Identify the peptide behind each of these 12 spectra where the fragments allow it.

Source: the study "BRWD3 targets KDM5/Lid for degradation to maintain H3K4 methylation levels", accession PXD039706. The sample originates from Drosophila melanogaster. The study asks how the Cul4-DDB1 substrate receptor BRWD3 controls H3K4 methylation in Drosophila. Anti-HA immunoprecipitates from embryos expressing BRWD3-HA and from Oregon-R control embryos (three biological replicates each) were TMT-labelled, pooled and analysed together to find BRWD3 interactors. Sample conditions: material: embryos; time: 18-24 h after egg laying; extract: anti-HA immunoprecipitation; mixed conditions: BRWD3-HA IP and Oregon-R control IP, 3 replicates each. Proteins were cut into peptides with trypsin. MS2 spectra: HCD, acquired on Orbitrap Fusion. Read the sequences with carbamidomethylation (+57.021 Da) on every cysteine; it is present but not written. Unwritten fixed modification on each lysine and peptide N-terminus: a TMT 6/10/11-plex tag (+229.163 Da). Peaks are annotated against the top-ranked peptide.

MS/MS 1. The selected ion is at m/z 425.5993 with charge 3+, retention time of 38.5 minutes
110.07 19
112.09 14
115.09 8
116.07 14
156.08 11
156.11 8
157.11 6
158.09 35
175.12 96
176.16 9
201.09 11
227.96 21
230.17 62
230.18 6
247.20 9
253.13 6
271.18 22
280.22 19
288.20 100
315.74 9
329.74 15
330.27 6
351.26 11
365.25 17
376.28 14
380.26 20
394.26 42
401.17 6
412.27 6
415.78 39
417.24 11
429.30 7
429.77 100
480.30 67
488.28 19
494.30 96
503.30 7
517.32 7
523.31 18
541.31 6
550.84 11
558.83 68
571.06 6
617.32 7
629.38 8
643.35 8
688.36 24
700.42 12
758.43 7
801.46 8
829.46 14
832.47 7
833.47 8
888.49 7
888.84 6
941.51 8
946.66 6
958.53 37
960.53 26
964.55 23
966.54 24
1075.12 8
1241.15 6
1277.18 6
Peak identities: imm R-NH3 = 112.09, y1-H2O = 157.11, y1-NH3 = 158.09, y1 = 175.12, internal-AE = 201.09, whole tag = 230.17, y2-NH3 = 271.18, y2 = 288.20, b2^2 = 329.74, b3^2 = 394.26, internal-AEAE = 401.17, y3 = 417.24, b4^2 = 429.77, y4 = 488.28, b5^2 = 494.30, b6^2 = 550.84, y5 = 617.32, y6 = 688.36
Proposed peptide: KAEAELR
Conf.: 80%
Runners-up: KAAEELR - 10%

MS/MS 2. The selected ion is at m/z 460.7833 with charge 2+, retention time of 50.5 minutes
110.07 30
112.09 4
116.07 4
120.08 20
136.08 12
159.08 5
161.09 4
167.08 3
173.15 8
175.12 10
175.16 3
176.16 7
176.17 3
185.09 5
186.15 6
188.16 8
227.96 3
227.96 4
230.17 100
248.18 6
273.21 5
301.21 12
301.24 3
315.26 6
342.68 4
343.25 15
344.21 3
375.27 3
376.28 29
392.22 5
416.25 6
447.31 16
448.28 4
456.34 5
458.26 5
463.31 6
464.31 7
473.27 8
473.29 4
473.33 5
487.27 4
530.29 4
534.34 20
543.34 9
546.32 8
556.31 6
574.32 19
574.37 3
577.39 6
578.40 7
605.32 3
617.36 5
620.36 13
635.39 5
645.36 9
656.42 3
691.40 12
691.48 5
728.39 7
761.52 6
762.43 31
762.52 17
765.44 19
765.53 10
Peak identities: none made
Proposed peptide: not identified

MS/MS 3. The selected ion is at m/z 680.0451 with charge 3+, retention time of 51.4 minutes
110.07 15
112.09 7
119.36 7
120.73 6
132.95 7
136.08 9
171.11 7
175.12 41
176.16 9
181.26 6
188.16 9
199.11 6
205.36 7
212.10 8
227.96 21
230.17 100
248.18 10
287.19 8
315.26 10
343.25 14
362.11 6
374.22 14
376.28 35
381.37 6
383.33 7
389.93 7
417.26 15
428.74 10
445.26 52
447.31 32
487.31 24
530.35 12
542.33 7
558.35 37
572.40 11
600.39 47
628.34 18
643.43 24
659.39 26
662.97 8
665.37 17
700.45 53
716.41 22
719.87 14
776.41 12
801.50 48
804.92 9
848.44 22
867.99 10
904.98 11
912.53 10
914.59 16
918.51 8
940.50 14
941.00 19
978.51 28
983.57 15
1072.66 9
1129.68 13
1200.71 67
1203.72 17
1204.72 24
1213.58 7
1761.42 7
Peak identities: imm R-NH3 = 112.09, y1 = 175.12, whole tag = 230.17, a1 = 315.26, b1 = 343.25, b3 = 487.31, a4 = 572.40, b4 = 600.39, y5 = 628.34, y13^2 = 719.87, y14^2 = 776.41, y15^2 = 804.92, y16^2 = 848.44, b15^2 = 867.99, y8-NH3 = 978.51
Proposed peptide: ISGLPTGSTPNRPQVER
Conf.: 90%

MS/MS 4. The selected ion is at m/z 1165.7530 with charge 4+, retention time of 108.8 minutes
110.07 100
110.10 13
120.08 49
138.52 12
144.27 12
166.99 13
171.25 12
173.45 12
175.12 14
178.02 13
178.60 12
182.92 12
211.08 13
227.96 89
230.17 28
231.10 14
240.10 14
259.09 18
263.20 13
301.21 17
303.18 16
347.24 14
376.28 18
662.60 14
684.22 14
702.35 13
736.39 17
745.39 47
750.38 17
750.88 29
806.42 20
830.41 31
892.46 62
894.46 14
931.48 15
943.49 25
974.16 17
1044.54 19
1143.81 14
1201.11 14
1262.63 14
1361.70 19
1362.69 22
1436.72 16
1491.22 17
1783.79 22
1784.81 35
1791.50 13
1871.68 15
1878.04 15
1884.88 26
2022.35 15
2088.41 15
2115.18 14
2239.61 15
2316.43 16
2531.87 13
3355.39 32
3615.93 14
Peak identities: none made
Proposed peptide: unidentified

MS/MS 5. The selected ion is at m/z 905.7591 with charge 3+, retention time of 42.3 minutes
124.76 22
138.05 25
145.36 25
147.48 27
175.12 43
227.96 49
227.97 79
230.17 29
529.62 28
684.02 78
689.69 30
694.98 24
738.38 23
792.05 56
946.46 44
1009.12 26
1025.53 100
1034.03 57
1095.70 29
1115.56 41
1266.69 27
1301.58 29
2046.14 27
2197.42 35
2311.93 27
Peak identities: none made
Proposed peptide: unassigned

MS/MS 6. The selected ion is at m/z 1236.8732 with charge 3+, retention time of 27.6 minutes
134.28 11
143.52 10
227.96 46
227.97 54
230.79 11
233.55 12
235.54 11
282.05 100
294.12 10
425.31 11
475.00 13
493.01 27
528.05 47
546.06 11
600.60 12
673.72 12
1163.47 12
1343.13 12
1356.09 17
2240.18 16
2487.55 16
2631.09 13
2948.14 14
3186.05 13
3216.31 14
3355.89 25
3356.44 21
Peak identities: none made
Proposed peptide: unknown

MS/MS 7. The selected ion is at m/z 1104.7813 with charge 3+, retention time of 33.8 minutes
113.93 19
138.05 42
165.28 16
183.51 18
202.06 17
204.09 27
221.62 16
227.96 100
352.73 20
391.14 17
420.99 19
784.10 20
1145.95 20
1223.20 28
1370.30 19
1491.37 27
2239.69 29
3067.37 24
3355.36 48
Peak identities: none made
Proposed peptide: no confident match

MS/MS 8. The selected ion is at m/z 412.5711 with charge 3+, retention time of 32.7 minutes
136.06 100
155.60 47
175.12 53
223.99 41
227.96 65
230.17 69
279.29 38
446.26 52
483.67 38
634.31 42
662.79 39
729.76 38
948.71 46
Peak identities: none made
Proposed peptide: no confident match

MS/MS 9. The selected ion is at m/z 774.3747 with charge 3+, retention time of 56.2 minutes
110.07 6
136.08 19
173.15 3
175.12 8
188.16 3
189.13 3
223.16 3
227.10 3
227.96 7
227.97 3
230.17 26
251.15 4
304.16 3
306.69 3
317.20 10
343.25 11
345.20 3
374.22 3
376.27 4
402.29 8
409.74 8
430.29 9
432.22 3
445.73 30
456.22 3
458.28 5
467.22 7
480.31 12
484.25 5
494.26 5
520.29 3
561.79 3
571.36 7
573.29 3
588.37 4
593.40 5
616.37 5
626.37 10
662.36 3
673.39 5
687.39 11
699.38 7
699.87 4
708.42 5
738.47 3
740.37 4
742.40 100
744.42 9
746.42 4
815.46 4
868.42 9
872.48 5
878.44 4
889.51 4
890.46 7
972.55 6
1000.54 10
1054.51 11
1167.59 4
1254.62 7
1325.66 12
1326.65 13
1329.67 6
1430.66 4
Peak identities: none made
Proposed peptide: no reliable match

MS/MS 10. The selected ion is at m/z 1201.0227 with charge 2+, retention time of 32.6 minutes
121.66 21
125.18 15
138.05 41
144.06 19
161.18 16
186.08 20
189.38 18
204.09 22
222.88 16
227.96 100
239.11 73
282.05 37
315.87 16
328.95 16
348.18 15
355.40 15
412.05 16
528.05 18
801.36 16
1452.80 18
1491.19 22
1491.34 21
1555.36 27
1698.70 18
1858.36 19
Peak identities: none made
Proposed peptide: no peptide assigned

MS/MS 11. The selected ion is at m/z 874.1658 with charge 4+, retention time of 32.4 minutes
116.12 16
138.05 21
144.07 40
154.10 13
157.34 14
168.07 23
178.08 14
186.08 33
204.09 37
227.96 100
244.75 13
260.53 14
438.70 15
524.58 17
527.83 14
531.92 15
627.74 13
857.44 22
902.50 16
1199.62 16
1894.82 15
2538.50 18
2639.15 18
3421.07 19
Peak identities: none made
Proposed peptide: no peptide assigned

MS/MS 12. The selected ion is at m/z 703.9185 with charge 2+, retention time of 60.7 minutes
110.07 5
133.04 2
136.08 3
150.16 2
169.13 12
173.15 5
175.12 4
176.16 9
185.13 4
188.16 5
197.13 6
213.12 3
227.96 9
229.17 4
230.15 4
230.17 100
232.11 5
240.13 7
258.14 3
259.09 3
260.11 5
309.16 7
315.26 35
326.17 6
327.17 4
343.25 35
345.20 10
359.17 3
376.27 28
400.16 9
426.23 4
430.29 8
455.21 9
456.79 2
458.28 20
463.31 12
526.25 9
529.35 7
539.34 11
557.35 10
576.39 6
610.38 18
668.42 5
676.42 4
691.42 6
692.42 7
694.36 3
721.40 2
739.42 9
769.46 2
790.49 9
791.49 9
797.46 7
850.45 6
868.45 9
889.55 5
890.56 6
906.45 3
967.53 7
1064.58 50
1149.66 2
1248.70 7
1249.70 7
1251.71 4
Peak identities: whole tag = 230.17, a1 = 315.26, internal-EPV = 326.17, b1 = 343.25, y1 = 376.27, internal-EPVE = 455.21, y2 = 463.31, y3 = 610.38, b4 = 668.42, y4-H2O = 721.40, y4 = 739.42, a5 = 769.46, b5 = 797.46, y7 = 1064.58
Proposed peptide: IEPVEFSK
Conf.: 50%
Runners-up: IPEVEFSK - 15%